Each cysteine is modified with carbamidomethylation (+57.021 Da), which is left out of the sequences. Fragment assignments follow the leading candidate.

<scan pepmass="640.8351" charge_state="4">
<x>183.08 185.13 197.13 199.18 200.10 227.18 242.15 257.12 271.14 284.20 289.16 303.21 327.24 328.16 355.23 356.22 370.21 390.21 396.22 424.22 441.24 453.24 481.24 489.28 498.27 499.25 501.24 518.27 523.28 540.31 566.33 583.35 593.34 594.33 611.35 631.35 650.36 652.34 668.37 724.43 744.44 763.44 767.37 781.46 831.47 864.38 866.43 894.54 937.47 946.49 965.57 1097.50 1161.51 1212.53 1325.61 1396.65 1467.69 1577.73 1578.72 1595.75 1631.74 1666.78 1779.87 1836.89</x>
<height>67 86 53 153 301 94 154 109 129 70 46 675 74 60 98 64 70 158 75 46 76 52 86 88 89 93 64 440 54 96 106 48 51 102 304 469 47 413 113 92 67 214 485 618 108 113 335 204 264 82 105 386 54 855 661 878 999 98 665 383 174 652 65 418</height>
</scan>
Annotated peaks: {"303.21": "y2", "489.28": "y4", "652.34": "y5", "767.37": "y6", "866.43": "y7", "937.47": "y8", "1097.50": "y9", "1212.53": "y10", "1325.61": "y11", "1396.65": "y12", "1467.69": "y13", "1595.75": "y14", "1666.78": "y15", "1779.87": "y16", "1836.89": "y17", "284.20": "b3", "355.23": "b4", "540.31": "b6", "611.35": "b7", "724.43": "b8", "781.46": "b9", "894.54": "b10", "965.57": "b11", "1577.73": "y14-18", "1578.72": "y14-17", "523.28": "b6-17", "593.34": "b7-18", "594.33": "b7-17", "763.44": "b9-18", "327.24": "a4", "185.13": "internal IA", "200.10": "internal QA", "242.15": "internal GIA", "257.12": "internal AGQ", "271.14": "internal AQA", "328.16": "internal AGQA", "370.21": "internal IAGQ"}
Interpretation: IGIAGQALGIAQAALDCAVDYADKR, high
PTMs: only the fixed ones
Chemical formula: C110H182N32O36S
Calculated mass: 2559.3115 Da
Error: -0.1 ppm
Matched intensity: 79%
Bonds covered: 19 of 24
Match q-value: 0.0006
From protein: Short-chain specific acyl-CoA dehydrogenase, mitochondrial (NEMVEDRAFT_v1g179716, A7RMA8)
Protein positions: 280-304
Species: Nematostella vectensis
Observed mass: 2559.311 Da

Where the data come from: The sample was sourced from Nematostella vectensis. Protein digestion was performed with trypsin. The data come from Q Exactive. Fragments with a clear isotope pattern were recalculated as singly charged ions.